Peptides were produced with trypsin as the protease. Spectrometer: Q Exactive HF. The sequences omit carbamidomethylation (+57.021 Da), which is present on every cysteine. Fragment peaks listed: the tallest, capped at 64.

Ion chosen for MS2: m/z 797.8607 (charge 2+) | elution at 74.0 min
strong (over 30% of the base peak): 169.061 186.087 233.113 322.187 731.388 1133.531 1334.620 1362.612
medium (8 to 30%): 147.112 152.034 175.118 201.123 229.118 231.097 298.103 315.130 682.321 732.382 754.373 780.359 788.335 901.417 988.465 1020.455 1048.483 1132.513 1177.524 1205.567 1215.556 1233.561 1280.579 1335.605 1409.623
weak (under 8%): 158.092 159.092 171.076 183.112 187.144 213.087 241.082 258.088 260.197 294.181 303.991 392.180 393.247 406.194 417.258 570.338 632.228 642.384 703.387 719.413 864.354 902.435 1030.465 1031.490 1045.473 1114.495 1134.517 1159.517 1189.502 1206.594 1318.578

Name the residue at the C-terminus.
Aspartate, D.

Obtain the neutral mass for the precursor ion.
That works out to 1593.707 Da: (m/z − 1.00728) × 2.

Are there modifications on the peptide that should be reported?
No, nothing to report.

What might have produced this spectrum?
* GQEFLRPCGSTEVD (firm, 99%)

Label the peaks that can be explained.
1362.612: b12, 731.388: b6, 186.087: b2, 169.061: b2-NH3, 233.113: y2, 1133.531: y10, 1334.620: a12, 315.130: b3, 1020.455: y9, 1409.623: y12, 1233.561: b11, 1280.579: y11, 231.097: internal TE, 1205.567: a11, 298.103: b3-NH3, 1132.513: b10, 229.118: internal EV, 1215.556: b11-H2O, 988.465: b8, 201.123: internal EV-CO, 213.087: internal TE-H2O, 1114.495: b10-H2O, 417.258: internal FLR, 1045.473: b9, 703.387: a6, 864.354: y8, 158.092: a2

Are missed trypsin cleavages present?
Missed cleavages: none.

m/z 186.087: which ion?
mz=186.087; ion=b2; description=the first 2 residues (GQ), charge 1+